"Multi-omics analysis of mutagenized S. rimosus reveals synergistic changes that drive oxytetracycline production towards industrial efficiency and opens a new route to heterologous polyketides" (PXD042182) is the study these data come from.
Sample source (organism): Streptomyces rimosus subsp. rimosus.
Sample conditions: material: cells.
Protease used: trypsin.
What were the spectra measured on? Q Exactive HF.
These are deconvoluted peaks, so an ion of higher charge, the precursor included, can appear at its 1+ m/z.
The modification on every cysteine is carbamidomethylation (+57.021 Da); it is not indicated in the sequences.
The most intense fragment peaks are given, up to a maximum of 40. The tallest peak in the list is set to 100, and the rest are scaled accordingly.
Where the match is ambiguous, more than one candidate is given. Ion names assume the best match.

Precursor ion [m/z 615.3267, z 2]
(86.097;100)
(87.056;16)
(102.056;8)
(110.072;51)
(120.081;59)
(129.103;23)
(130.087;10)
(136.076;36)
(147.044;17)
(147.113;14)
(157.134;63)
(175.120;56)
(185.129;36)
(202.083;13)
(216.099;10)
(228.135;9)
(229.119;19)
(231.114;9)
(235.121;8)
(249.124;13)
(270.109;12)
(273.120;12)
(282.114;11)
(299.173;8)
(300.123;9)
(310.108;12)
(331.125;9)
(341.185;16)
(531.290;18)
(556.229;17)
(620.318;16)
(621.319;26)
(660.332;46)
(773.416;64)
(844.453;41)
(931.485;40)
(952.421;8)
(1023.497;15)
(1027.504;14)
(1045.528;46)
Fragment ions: 175.12 is y1; 531.29 is y4; 660.33 is y5; 773.42 is y6; 844.45 is y7; 931.49 is y8; 1045.53 is y9; 185.13 is b2; 299.17 is b3; 273.12 is y2-NH3; 157.13 is a2; 202.08 is internal NS; 228.14 is internal LN; 229.12 is internal ID; 86.10 is immonium L/I; 87.06 is immonium N; 102.06 is immonium E
Possible sequences:
1. ALNSAIEQIDR: 99%
Modified residues: none
Calculated mass: 1228.6412 Da
Bond coverage: 7 of 10
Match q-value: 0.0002
Order not shown by the fragments: A1-L2, Q8-D10